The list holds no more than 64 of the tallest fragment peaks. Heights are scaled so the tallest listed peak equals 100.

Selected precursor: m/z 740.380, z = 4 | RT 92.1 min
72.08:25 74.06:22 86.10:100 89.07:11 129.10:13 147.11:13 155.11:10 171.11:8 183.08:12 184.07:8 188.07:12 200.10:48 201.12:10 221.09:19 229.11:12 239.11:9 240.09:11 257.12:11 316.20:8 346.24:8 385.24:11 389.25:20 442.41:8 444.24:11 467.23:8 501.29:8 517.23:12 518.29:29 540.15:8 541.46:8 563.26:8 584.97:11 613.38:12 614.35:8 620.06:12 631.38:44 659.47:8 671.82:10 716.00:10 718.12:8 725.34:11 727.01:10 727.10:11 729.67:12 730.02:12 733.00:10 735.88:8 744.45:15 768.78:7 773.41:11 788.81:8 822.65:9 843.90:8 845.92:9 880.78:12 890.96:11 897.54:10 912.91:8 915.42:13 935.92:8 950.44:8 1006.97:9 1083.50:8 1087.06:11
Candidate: AQGYSVGSSLVEEDKYDLATTLLEK(carb)AK
Conf.: uncertain, 40%
Alternatives: something unlisted (uncertain, 60%)
Labelled peaks: 147.11 -> y1+ +K; 74.06 -> y1++; 389.25 -> y3+ +K(carb)A; 518.29 -> y4+ +E; 631.38 -> y5+ +L; 316.20 -> y5++; 744.45 -> y6+ +L; 890.96 -> y15++; 200.10 -> b2+ +AQ; 257.12 -> b3+ +G; 950.44 -> b10+; 1006.97 -> b19++; 201.12 -> y2-NH3+; 613.38 -> y5-H2O+; 614.35 -> y5-NH3+; 183.08 -> b2-NH3+; 239.11 -> b3-H2O+; 240.09 -> b3-NH3+; 735.88 -> precursor-H2O++++; 221.09 -> internal-GY; 72.08 -> imm. V; 86.10 -> imm. L/I

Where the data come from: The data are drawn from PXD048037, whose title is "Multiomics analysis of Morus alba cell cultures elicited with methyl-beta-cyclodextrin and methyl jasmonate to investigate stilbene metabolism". This one is from Morus alba. Morus alba cell suspension cultures were elicited with methyl-beta-cyclodextrin plus methyl jasmonate to study stilbene biosynthesis. Elicited and control cultures were sampled over a time course, and label-free proteomics was run at 24, 48 and 72 hours alongside RNA-seq used to reannotate the genome. Sample details: material: suspension culture cells; extract: total protein, phenol extraction, tryptic digest. enzyme=trypsin. Instrument = 6550 iFunnel Q-TOF LC/MS; fragmentation = CID.